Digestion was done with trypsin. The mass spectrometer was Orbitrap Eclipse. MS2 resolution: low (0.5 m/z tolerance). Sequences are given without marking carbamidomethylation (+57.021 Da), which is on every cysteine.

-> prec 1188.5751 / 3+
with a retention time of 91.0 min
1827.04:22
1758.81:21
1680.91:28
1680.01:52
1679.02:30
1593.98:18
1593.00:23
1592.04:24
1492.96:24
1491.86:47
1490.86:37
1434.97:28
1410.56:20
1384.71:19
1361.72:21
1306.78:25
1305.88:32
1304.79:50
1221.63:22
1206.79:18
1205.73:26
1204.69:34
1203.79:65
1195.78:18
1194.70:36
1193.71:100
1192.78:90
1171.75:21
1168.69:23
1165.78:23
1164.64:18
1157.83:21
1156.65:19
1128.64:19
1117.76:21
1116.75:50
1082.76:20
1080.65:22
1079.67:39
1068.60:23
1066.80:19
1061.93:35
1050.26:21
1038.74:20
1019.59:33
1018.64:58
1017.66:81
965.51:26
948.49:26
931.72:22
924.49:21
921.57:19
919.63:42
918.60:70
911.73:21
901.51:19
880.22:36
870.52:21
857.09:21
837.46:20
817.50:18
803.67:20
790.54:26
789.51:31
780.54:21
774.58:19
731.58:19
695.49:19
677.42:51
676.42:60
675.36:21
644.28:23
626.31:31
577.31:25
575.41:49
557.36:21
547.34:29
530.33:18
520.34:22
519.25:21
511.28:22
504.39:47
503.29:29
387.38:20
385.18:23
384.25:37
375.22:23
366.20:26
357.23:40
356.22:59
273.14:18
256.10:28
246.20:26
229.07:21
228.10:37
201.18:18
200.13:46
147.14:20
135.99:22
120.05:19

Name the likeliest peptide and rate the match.
NLQFEDGKM(ox)IPASQYFSTGETSVVELTAEEVK (confident)

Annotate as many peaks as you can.
1192.78 is b10, 1017.66 is y9, 918.60 is y8, 1203.79 is y11, 676.42 is y6, 356.22 is b3, 1018.64 is y9 M+1, 1304.79 is y12, 1116.75 is y10, 575.41 is y5, 504.39 is y4, 200.13 is a2, 919.63 is y8 M+1, 1079.67 is b9, 228.10 is b2, 1490.86 is y14, 1204.69 is y11 M+1, 1305.88 is y12 M+1, 789.51 is y7, 1679.02 is y16, 503.29 is b4, 246.20 is y2, 1592.04 is y15, 1593.00 is y15 M+1, 375.22 is y3, 1080.65 is b9 M+1, 1117.76 is y10 M+1, 1050.26 is y19-H2O^2, 557.36 is y5-H2O, 147.14 is y1, 901.51 is y8-NH3, 120.05 is immonium F, 1164.64 is a10

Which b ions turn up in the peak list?
b2, b3, b4, b9 and b10.

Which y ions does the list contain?
y1, y2, y3, y4, y5, y6, y7, y8, y9, y10, y11, y12, y14, y15 and y16.

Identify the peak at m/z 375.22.
m/z 375.22, ion y3, the last 3 residues (EVK), charge 1+.